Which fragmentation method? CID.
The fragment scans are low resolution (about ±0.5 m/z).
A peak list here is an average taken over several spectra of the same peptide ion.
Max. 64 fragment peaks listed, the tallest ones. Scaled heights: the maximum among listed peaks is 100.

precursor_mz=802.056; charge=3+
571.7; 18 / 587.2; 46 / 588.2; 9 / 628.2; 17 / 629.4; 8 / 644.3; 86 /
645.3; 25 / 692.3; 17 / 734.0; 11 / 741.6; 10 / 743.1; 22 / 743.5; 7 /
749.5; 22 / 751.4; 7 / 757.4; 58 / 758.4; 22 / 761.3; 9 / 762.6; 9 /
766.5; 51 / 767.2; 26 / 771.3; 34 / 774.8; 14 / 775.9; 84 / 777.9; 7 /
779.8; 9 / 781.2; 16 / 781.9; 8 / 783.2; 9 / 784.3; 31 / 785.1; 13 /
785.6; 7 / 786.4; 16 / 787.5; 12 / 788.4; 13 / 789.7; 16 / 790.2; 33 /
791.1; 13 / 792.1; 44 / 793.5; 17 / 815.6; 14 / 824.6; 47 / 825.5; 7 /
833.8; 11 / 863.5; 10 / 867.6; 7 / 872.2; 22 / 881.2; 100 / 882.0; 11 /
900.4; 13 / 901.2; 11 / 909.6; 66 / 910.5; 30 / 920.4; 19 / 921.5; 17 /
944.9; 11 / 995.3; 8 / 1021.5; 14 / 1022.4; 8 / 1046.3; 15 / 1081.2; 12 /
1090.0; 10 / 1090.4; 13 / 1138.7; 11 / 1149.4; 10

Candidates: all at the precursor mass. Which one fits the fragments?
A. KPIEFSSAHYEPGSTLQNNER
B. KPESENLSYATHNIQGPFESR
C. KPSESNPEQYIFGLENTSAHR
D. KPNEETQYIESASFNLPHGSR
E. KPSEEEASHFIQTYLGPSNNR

Candidate E. b and y ions matched: 4 for A, 4 for B, 5 for C, 4 for D and 18 for E.

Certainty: 0.99
Fragment annotation:
| m/z | ion |
|---|---|
| 571.7 | b10 2+ |
| 587.2 | y5 |
| 588.2 | y5 isotope |
| 628.2 | b11 2+ |
| 644.3 | y6 |
| 645.3 | y6 isotope |
| 734.0 | b13-H2O 2+ |
| 743.1 | b13 2+ |
| 757.4 | y7 |
| 758.4 | y7 isotope |
| 771.3 | b7 |
| 824.6 | b14 2+ |
| 881.2 | b15 2+ |
| 909.6 | b16 2+ |
| 920.4 | y8 |
| 995.3 | b9 |
| 1021.5 | y9 |
| 1022.4 | y9 isotope |
| 1090.0 | y19 2+ |
| 1138.7 | y20 2+ |